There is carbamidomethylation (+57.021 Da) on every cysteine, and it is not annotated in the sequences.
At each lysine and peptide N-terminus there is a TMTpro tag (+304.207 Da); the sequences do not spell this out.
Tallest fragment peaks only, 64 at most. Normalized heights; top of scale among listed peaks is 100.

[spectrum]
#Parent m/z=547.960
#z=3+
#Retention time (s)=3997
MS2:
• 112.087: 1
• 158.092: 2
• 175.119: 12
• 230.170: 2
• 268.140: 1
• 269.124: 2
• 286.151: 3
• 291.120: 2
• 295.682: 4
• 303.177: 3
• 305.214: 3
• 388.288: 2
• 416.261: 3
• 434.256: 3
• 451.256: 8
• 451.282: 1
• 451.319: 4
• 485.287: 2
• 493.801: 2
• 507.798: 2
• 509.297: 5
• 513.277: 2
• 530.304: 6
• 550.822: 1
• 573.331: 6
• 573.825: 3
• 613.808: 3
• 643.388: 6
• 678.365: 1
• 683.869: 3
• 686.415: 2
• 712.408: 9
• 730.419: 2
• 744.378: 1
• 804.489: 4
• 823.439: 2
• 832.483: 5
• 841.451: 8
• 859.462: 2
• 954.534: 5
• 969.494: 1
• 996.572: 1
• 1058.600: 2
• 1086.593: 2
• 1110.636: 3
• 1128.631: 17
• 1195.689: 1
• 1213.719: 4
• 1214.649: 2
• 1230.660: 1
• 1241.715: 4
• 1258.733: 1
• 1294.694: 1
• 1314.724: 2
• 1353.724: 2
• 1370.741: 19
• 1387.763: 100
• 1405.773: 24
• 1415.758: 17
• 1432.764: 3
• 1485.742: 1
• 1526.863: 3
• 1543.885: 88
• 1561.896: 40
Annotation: y1 = 175.119; y2 = 303.177; y3 = 416.261; y4 = 530.304; y5 = 643.388; b1 = 434.256; b2 2+ = 295.682; b4 = 832.483; b7 2+ = 613.808; y1-NH3 = 158.092; y2-NH3 = 286.151; y4-NH3 = 513.277; y6-H3PO4 = 712.408; y7-H3PO4 = 841.451; y8-H3PO4 = 954.534; y9-H3PO4 = 1110.636; b2-NH3 = 573.331; b3-NH3 = 686.415; b5-H3PO4 2+ = 451.256; b6-H3PO4 2+ = 507.798; b7-H3PO4 = 1128.631; b8-H3PO4 = 1241.715; a4 = 804.489; Imm-R-NH3 = 112.087; tag ion = 305.214
Candidates:
1. ERLES[Phospho]LNIQR, 0.99
Formula: C60[13C]7H118N19[15N]2O24P
Intensity explained: 26%
Bond coverage: 8 of 9
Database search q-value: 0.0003
Taxon: Mus musculus
Residues whose order the peaks leave open: L3-E4

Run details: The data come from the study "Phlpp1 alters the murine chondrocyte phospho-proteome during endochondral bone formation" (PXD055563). Taxon: Mus musculus. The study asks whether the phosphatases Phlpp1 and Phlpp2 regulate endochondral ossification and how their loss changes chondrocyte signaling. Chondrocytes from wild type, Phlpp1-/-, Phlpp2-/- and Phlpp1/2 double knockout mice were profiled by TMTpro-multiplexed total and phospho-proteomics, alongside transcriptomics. Recorded for this sample: material: chondrocytes; extract: phosphopeptide enriched (Fe-NTA); fraction: 02. Protein digestion was performed with trypsin. The mass spectrometer used for acquisition was Orbitrap Fusion Lumos.